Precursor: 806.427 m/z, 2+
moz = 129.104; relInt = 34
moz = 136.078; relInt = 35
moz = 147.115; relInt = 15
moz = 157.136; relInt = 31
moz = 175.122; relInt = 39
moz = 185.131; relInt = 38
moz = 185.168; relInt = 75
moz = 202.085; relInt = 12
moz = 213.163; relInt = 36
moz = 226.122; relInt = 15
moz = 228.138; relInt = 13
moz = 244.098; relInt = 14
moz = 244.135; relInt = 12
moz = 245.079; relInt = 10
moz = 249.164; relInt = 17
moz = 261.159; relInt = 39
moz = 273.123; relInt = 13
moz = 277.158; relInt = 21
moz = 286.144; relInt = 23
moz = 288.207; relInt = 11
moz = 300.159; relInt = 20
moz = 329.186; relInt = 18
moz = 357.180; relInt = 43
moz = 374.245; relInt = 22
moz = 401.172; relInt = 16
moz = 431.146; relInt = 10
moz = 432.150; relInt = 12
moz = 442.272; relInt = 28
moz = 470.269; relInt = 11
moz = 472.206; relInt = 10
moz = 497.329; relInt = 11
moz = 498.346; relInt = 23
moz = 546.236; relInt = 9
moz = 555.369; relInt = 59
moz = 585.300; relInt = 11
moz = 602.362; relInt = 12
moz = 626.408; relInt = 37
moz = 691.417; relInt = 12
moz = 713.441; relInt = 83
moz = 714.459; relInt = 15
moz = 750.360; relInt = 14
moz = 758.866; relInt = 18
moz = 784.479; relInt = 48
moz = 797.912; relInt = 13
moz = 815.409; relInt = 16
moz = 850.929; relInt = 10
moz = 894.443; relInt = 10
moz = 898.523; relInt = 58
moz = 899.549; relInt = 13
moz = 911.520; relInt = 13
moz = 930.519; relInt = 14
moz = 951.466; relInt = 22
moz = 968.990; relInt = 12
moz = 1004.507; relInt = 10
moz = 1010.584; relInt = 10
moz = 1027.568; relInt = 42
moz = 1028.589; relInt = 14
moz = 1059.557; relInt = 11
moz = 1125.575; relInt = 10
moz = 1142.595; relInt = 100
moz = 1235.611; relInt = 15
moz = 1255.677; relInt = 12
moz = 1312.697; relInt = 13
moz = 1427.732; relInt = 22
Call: IAN(deam)GLDENASAGPLIR
Estimated probability: 0.90
Alternatives: none
PTMs: deamidation on N3 | Formula: C68H114N20O25 | Theoretical neutral mass: 1610.8264 Da | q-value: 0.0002 | Order taken from the database: I1-A2, P13-L14
Assigned peaks: 157.14 a2 | 175.12 y1 | 185.13 b2 | 226.12 int(AGP) | 244.10 int(EN) | 245.08 int(DE) | 273.12 int(NAS) | 286.14 int(N(deam)GL) | 288.21 y2 | 300.16 b3 | 329.19 a4 | 357.18 b4 | 401.17 int(N(deam)GLD) | 442.27 a5 | 470.27 b5 | 498.35 y4 | 555.37 y5 | 585.30 b6 | 626.41 y6 | 713.44 y7 | 784.48 y8 | 797.91 parent-NH3++ | 898.52 y9 | 1027.57 y10 | 1125.58 y11-NH3 | 1142.60 y11 | 1255.68 y12 | 1312.70 y13 | 1427.73 y14

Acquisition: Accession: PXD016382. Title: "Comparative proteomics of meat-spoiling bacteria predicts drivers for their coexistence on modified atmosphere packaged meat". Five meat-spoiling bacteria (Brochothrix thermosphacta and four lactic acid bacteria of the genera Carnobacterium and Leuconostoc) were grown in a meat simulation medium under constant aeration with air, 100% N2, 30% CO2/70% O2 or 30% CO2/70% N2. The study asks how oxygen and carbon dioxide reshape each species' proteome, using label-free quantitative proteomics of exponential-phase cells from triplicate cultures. Sample details: material: bacterial cells; medium: meat simulation medium; time: exponential growth phase. The digesting enzyme was trypsin. Instrument: Q Exactive HF-X (fragmentation by HCD).